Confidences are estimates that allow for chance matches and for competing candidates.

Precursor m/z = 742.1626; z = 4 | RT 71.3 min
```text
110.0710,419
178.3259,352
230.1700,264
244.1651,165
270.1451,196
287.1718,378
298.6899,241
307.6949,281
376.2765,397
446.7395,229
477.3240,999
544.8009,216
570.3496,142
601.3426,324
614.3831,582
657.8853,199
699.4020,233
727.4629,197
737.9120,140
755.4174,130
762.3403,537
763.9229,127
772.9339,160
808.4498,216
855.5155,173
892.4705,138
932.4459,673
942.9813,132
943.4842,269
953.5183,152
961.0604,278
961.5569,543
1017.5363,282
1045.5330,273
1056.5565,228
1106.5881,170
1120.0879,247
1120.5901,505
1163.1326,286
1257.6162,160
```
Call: FDREVDIGIPDATGRLEILQIHTK[TMT6plex]
Confidence: 90%
Mods: a TMT 6/10/11-plex tag on K24
Molecular formula: C129[13C]4H218N35[15N]O40
Error: -0.8 ppm
Cleavages seen: 10 of 23
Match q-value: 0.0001
Protein: Transitional endoplasmic reticulum ATPase (VCP, P55072)
Observed mass: 2964.621 Da
Order taken from the database: F1-D6, I7-G8, P10-D11, A12-E17
Matched peaks:
110.0710,Imm-H
230.1700,whole tag
298.6899,y(3)-H2O++
307.6949,y(3)++
376.2765,y(1)
477.3240,y(2)
570.3496,y(13)+++
614.3831,y(3)
727.4629,y(4)
737.9120,parent-NH3++++
762.3403,b(6)
855.5155,y(5)
932.4459,b(8)
942.9813,b(17)++
943.4842,b(17)++ M+1
961.0604,y(15)++
961.5569,y(15)++ M+1
1017.5363,a(9)
1045.5330,b(9)
1120.0879,b(20)++
1120.5901,b(20)++ M+1
1257.6162,b(11)

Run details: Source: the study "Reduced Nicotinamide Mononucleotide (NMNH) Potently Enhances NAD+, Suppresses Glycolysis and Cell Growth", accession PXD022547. Species sampled: Homo sapiens. Conditions of this sample: material: cultured cells. Digestion protease: trypsin. For these measurements the instrument was Orbitrap Fusion Lumos and fragmentation was done by HCD.